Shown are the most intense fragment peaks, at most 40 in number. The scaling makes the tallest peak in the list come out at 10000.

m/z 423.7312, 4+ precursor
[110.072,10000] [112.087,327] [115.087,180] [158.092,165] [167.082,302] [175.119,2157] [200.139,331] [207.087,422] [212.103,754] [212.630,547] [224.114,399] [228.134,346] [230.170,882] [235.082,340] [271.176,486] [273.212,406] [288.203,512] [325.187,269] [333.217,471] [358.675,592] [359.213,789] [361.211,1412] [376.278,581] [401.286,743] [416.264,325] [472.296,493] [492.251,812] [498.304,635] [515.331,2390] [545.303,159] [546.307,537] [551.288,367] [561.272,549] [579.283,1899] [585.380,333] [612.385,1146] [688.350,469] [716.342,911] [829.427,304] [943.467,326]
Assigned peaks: 175.119 is y1 | 288.203 is y2 | 401.286 is y3 | 515.331 is y4 | 612.385 is y5 | 361.211 is b1 | 492.251 is b2 | 579.283 is b3 | 716.342 is b4 | 358.675 is b4^2 | 829.427 is b5 | 943.467 is b6 | 158.092 is y1-NH3 | 271.176 is y2-NH3 | 498.304 is y4-NH3 | 561.272 is b3-H2O | 333.217 is a1 | 551.288 is a3 | 688.350 is a4 | 200.139 is internal LN-CO | 212.103 is internal PN | 228.134 is internal LN | 325.187 is internal PNI | 110.072 is immonium H | 112.087 is immonium R-NH3 | 230.170 is whole tag
Candidates:
#1 [+229.1629]-MMSHLNHPNIIR: 0.99
Modified residues: a TMT 6/10/11-plex tag on the N-terminus
Molecular formula: C70[13C]4H123N22[15N]O18S2
Precursor error: -0.3 ppm
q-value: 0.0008
Precursor neutral mass: 1690.896 Da
Stretches of unproven order: none

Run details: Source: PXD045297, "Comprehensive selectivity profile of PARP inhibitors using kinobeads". The sample originates from Homo sapiens. Sample conditions: material: lysate mix of HEK293, K-562, HepG2 cells and placenta; method: kinobeads pull-down, TMT labelled. Proteolytic enzyme: trypsin.